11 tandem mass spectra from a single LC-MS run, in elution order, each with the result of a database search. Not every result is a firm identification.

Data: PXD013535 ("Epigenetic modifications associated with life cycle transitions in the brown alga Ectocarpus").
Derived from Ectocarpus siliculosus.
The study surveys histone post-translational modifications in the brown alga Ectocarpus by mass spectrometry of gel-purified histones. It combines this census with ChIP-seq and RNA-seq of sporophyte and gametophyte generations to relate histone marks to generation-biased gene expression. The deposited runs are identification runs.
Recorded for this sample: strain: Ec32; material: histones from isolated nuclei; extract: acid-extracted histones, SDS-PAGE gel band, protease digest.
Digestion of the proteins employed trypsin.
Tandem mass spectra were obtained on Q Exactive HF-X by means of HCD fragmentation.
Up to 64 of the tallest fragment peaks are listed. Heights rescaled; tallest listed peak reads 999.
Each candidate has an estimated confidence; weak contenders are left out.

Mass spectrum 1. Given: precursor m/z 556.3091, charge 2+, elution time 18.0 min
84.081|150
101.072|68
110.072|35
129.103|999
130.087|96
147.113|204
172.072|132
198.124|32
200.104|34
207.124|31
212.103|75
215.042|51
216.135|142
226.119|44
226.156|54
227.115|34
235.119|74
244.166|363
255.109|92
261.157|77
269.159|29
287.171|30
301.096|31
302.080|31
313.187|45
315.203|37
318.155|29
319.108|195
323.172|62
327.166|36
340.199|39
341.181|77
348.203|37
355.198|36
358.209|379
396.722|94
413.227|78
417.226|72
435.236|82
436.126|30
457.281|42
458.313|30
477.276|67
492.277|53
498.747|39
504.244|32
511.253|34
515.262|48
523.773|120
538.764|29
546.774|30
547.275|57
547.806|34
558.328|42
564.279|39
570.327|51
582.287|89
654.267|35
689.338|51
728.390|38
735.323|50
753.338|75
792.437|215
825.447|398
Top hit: ASKPSAP(+15.99)AAAPK
Assignment confidence: medium
Marked peaks: 129.103: y1-18, 825.447: y9, 244.166: y2, 147.113: y1, 84.081: imm K-17, 130.087: y1-17, 413.227: y9^2, 477.276: y10^2, 226.156: y2-18, 570.327: y6, 313.187: SKP internal, 457.281: y5, 728.390: y8, 315.203: y3, 327.166: AP(+15.99)AA internal, 511.253: PSAP(+15.99)AA internal, 287.171: b3, 269.159: b3-18

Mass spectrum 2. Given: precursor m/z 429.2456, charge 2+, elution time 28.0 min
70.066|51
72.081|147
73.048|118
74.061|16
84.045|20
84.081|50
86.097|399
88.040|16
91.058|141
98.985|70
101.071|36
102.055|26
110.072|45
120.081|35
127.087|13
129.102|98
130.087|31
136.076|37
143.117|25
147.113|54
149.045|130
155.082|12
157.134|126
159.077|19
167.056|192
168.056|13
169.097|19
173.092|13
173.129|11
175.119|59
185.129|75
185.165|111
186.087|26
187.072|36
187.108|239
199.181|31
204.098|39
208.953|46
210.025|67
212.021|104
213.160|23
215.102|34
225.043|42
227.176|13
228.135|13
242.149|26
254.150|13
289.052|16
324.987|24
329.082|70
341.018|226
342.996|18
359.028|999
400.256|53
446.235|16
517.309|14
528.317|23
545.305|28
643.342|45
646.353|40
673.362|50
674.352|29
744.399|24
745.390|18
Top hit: LAGVGDGLR
Assignment confidence: very low
Runners-up: LAGIEAQR [very low]; IAGVAE(+14.02)QR [very low]
More than one peptide fits the precursor and some of the fragments.
Marked peaks, taking the likeliest candidate: 86.097: imm L/I, 72.081: imm V, 157.134: a2, 185.129: b2, 175.119: y1, 673.362: y7, 242.149: b3, 744.399: y8, 88.040: imm D

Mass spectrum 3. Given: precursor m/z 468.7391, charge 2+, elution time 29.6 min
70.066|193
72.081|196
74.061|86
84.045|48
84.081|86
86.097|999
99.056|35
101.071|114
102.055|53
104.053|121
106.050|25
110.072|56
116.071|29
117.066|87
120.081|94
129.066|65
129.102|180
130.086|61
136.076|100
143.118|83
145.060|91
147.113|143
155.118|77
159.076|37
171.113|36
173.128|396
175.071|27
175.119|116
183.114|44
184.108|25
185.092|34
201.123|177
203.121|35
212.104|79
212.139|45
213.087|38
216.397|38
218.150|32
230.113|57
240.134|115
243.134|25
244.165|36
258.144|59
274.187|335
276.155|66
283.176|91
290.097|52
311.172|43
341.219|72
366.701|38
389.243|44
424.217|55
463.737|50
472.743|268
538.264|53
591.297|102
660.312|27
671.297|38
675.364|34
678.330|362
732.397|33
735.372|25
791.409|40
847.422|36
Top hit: GSISSDLEK picked at isotope +1
Assignment confidence: high
Calculated mass: 934.4607 Da
Marked peaks: 86.097: imm L/I, 678.330: y6, 129.102: y1-18, 147.113: y1, 240.134: b3-18, 591.297: y5, 145.060: b2, 117.066: a2, 84.081: imm K-17, 276.155: y2, 130.086: y1-17, 258.144: b3, 102.055: imm E, 290.097: SSD internal, 84.045: imm E-18, 791.409: y7, 660.312: b7

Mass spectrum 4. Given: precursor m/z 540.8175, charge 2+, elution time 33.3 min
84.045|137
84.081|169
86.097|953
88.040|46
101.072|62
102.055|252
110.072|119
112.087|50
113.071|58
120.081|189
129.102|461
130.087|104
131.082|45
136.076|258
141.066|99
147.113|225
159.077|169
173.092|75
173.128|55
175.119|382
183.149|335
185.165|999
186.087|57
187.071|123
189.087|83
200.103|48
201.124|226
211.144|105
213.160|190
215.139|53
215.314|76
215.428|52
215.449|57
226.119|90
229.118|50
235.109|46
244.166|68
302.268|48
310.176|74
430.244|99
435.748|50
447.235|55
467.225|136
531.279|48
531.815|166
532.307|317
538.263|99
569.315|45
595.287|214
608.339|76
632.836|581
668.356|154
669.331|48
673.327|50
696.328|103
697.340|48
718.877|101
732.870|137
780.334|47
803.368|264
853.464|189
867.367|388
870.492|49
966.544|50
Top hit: PIGQVRPSAR
Assignment confidence: very low
Marked peaks: 86.097: imm L/I, 175.119: y1, 183.149: a2, 532.307: parent-17^2, 853.464: y8-17, 531.815: parent-18^2, 84.045: imm Q-17, 211.144: b2, 430.244: y4, 101.072: imm Q, 112.087: imm R-17, 966.544: y9-17, 435.748: y8^2, 870.492: y8, 569.315: y5-17

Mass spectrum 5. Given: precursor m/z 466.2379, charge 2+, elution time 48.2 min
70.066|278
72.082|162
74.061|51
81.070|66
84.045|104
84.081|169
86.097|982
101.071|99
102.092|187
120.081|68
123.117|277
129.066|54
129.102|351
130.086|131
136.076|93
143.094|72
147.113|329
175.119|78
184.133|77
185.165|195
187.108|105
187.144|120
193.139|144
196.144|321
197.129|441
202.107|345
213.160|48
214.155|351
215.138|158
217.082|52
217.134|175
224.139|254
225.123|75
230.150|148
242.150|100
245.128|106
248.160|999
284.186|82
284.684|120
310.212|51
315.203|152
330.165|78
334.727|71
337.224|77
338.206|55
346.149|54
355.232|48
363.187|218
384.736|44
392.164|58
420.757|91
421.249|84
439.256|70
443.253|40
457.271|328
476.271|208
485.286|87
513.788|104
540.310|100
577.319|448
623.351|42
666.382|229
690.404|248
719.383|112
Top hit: PFM(+15.99)PQPAK
Assignment confidence: medium
Marked peaks: 129.102: y1-18, 147.113: y1, 70.066: imm P, 217.134: a2, 84.081: imm K-17, 315.203: y3, 130.086: y1-17, 245.128: b2, 84.045: imm Q-17, 540.310: y5, 101.071: imm Q, 120.081: imm F, 392.164: b3, 623.351: y6-64

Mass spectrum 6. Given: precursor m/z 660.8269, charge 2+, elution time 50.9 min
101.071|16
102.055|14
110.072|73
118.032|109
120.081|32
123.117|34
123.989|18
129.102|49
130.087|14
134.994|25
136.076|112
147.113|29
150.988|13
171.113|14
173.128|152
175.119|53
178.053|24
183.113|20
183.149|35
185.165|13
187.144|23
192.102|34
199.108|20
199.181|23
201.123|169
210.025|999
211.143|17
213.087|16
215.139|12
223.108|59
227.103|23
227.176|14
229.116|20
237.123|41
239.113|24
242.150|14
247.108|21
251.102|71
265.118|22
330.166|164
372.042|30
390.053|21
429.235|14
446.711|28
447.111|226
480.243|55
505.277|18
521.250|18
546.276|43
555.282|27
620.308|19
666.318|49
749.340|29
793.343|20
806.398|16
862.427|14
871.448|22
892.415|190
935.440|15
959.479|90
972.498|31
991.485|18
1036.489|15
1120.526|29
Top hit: TVEVPEP(+15.99)SFGSR
Assignment confidence: very low
Marked peaks: 892.415: y8, 201.123: b2, 330.166: b3, 173.128: a2, 175.119: y1, 666.318: y6, 120.081: imm F, 1120.526: y10, 446.711: y8^2, 183.113: b2-18, 991.485: y9, 102.055: imm E, 429.235: b4

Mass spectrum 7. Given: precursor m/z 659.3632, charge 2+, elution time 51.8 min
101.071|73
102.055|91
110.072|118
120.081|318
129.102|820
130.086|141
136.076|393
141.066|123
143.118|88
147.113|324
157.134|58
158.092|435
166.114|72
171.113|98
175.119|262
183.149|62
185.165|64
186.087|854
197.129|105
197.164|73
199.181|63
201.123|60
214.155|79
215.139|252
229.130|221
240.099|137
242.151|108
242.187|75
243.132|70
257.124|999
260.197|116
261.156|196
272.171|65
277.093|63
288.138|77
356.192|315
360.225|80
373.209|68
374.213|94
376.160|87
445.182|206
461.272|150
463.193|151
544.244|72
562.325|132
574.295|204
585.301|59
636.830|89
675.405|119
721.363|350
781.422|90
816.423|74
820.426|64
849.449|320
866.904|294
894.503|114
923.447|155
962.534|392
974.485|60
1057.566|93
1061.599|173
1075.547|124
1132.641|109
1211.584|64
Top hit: NAAVIC(+71.04)LTTVNK
Assignment confidence: fairly high
Calculated mass: 1316.7122 Da
Precursor mass error: -0.3 ppm
Marked peaks: 257.124: b3, 186.087: b2, 129.102: y1-18, 158.092: a2, 962.534: y8, 147.113: y1, 849.449: y7, 356.192: b4, 215.139: LT internal, 229.130: a3, 261.156: y2, 1061.599: y9, 461.272: y4, 130.086: y1-17, 240.099: b3-17, 562.325: y5, 675.405: y6, 1132.641: y10, 242.151: AAV internal, 197.129: LT-18 internal, 171.113: AV internal, 1057.566: b10, 143.118: AV-28 internal, 360.225: y3, 288.138: IC(+71.04) internal, 201.123: TV internal

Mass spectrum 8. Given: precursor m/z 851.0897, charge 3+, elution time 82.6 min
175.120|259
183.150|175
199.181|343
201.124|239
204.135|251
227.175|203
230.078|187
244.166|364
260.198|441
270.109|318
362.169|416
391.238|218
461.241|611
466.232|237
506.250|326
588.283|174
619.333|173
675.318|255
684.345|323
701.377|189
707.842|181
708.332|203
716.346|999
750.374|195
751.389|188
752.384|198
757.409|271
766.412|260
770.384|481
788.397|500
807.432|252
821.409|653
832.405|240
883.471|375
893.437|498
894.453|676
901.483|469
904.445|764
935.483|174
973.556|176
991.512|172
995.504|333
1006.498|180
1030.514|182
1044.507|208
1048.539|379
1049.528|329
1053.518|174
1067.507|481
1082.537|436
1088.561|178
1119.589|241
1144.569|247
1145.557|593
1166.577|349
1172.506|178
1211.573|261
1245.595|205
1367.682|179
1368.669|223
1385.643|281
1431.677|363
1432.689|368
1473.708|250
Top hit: LPAAYGGASIFAPGDNGGIAEM(+15.99)VDLK picked at isotope +1
Assignment confidence: fairly high
Calculated mass: 2549.2472 Da
Marked peaks: 716.346: y14^2, 821.409: y7, 1145.557: y11-17, 788.397: b9, 770.384: b9-18, 901.483: b10, 260.198: y2, 1048.539: b11, 883.471: b10-18, 1432.689: y14 isotope, 1431.677: y14, 684.345: y14-64^2, 270.109: PGD internal, 757.409: y7-64, 1144.569: y11-18, 1119.589: b12, 750.374: y6, 1367.682: y14-64, 183.150: a2, 991.512: y9

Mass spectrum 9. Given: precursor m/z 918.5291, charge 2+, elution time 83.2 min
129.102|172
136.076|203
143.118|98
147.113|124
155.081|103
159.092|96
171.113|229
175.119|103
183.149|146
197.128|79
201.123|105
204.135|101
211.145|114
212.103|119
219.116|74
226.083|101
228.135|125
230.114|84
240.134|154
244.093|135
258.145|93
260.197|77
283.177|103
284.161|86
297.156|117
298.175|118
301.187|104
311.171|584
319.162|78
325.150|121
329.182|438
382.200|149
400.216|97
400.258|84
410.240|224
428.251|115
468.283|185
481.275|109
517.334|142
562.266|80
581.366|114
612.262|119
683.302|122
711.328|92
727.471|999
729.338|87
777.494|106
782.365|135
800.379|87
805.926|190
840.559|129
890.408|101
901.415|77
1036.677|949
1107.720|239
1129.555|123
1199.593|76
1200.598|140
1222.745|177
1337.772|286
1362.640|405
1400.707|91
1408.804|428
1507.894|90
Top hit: VAGTVADDAPVIPISAVLK
Assignment confidence: high
Calculated mass: 1835.0404 Da
Precursor mass error: +1.8 ppm
Peptide ends: one end was not made by the enzyme
Marked peaks: 727.471: y7, 1036.677: y10, 311.171: b4-18, 329.182: b4, 1408.804: y14, 1337.772: y13, 1107.720: y11, 171.113: b2, 410.240: b5-18, 468.283: PISAV internal, 1222.745: y12, 129.102: y1-18, 240.134: GTV-18 internal, 183.149: IP-28 internal, 517.334: y5, 782.365: b9-18, 840.559: y8, 228.135: b3, 147.113: y1, 212.103: AGT-18 internal, 298.175: PIS internal, 428.251: b5, 211.145: IP internal, 581.366: PISAVL internal, 481.275: b6-18, 201.123: TV internal, 301.187: a4, 143.118: a2, 258.145: GTV internal, 711.328: b8-18, 729.338: b8, 800.379: b9, 230.114: AGT internal, 400.258: a5, 197.128: PV internal, 260.197: y2

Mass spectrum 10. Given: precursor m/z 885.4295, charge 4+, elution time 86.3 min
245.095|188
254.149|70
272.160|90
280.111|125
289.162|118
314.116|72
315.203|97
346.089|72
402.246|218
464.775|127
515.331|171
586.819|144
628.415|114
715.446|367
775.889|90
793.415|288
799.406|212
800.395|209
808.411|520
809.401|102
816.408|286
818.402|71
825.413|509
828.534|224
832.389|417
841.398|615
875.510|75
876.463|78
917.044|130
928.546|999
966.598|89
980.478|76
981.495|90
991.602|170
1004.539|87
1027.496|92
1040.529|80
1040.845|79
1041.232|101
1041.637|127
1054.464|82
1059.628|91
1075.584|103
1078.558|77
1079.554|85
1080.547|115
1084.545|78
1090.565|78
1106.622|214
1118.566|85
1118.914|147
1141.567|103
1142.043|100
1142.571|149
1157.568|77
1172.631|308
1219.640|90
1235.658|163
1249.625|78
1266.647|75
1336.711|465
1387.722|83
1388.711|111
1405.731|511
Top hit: LMPDSTEQPYGRVPM(+31.99)DAEGFLPAEGITSLAWK
Assignment confidence: very low
Runners-up: LM(+31.99)PDSTEQPYGRVPMDAEGFLPAEGITSLAWK [very low]
The fragments leave the site open.
Marked peaks, taking the likeliest candidate: 1172.631: y11, 586.819: y11^2, 1075.584: y10, 1004.539: y9, 875.510: y8

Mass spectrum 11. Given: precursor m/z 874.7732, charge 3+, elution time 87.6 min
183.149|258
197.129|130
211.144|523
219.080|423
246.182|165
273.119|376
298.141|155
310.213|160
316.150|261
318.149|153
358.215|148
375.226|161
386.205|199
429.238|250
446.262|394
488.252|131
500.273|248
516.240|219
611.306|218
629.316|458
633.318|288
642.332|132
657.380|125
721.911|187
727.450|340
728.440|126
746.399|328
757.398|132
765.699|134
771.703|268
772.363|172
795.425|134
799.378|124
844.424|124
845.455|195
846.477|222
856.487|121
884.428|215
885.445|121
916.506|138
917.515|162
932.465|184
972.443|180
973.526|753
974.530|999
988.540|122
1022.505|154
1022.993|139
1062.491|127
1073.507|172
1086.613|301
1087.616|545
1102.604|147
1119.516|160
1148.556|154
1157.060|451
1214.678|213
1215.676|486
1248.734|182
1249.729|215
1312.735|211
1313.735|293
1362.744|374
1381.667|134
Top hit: IPVPATFEGLSEGSGTFHAW(+31.99)AFLR
Assignment confidence: very low
Marked peaks: 211.144: b2, 1157.060: y21^2, 771.703: y21^3, 183.149: a2, 884.428: y16^2, 932.465: y7, 310.213: b3, 1148.556: y21-17^2, 1381.667: y12, 795.425: y6, 799.378: y14^2